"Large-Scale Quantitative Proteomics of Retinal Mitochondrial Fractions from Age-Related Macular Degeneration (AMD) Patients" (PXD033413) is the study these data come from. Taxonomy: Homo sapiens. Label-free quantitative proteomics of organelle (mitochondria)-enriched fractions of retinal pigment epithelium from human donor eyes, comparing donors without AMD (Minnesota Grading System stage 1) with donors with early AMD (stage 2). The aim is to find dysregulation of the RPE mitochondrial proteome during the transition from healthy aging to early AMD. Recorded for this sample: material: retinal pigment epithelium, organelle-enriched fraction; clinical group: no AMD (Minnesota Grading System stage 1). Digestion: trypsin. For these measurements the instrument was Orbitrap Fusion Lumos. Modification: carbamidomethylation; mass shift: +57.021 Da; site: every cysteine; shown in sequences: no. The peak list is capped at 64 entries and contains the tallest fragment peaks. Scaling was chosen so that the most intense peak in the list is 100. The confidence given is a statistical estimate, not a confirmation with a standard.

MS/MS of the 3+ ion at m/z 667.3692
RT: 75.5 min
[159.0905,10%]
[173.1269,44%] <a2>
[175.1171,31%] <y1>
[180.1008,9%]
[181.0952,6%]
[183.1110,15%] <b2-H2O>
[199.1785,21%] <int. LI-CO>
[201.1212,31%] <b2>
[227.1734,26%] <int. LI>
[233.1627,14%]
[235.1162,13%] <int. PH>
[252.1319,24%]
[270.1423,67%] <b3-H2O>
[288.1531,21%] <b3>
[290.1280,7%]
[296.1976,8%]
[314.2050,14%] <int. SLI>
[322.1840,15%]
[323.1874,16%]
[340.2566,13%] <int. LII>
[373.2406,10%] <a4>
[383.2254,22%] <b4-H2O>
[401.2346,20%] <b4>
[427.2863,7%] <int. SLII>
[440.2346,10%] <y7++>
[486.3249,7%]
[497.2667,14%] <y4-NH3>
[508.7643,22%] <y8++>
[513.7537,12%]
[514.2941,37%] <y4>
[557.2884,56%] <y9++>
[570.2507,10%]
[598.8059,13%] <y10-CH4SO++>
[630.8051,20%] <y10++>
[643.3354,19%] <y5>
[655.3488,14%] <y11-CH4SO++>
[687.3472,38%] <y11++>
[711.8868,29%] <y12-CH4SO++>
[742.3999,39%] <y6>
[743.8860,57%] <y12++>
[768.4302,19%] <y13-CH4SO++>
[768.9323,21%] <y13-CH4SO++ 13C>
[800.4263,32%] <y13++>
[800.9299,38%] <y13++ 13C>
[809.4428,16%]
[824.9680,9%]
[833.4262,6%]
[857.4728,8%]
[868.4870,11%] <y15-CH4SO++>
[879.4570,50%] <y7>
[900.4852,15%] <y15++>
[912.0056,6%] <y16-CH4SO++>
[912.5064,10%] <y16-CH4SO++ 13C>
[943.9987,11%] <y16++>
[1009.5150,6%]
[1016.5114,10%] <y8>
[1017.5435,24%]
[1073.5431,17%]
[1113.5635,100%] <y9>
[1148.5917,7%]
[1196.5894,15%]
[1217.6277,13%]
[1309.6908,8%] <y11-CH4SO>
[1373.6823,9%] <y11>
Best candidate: LSSLIILM[+15.9949]PHHVEPLER, 0.99
Mods: oxidation on M8
Chemical formula: C90H150N24O25S
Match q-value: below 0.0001
Protein match: Serpin H1 (SERPINH1, P50454)
Location: 264-280
Neutral mass: 1999.086 Da